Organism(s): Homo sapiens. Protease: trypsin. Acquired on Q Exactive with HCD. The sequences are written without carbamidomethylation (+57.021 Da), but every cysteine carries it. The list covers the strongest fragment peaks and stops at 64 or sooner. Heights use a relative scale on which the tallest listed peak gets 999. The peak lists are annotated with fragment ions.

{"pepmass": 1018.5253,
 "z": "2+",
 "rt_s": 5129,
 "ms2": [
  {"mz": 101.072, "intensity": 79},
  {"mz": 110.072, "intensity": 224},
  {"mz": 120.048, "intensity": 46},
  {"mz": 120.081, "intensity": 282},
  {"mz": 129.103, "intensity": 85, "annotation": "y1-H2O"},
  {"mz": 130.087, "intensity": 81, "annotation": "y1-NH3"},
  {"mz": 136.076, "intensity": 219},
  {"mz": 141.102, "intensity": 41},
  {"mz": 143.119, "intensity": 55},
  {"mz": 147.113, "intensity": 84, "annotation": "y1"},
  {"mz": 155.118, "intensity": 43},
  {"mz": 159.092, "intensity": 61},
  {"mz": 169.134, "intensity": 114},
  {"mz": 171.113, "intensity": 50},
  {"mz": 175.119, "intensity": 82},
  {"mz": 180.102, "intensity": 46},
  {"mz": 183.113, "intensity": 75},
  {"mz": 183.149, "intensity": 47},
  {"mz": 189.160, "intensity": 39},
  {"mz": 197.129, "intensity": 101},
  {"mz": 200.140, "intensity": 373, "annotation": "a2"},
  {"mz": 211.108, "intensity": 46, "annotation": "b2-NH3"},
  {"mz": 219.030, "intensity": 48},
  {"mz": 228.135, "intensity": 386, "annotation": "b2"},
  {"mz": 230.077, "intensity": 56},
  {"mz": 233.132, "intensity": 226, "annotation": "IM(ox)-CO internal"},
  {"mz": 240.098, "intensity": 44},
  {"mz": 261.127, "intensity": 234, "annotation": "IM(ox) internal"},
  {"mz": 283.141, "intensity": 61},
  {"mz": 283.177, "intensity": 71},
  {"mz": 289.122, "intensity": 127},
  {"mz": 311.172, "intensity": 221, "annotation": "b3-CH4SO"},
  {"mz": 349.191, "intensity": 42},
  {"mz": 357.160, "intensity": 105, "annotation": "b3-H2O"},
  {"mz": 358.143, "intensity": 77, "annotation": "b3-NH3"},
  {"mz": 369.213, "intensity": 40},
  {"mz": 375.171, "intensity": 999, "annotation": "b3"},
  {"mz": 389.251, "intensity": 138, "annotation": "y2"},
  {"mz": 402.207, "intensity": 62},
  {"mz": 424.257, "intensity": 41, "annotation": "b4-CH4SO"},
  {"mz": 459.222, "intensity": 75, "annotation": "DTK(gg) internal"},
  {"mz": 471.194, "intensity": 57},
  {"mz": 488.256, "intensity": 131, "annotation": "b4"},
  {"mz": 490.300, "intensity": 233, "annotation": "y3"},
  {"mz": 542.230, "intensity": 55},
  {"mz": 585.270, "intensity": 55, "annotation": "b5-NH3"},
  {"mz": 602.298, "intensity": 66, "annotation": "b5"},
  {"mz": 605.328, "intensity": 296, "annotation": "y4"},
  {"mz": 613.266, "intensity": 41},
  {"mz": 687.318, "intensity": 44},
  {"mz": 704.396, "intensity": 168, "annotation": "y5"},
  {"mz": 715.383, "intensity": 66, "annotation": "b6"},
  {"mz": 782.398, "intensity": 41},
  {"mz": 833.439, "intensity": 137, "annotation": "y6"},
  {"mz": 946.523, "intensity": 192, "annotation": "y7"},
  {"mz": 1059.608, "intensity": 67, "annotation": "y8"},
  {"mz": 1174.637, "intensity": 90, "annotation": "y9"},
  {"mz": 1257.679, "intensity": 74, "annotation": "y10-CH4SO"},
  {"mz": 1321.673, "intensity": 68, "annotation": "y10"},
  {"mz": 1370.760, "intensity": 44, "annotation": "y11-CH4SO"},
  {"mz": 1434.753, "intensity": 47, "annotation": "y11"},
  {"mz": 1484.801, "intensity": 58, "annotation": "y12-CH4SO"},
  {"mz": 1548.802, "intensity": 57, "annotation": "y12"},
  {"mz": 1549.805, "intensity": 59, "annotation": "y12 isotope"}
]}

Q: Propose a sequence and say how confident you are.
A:
  NIM(ox)INLM(ox)DILEVDTK(gg)K - near certain, 99%

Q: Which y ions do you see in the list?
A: y1, y2, y3, y4, y5, y6, y7, y8, y9, y10, y11 and y12.

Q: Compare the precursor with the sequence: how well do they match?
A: Computed m/z 1018.5238, giving +1.5 ppm error.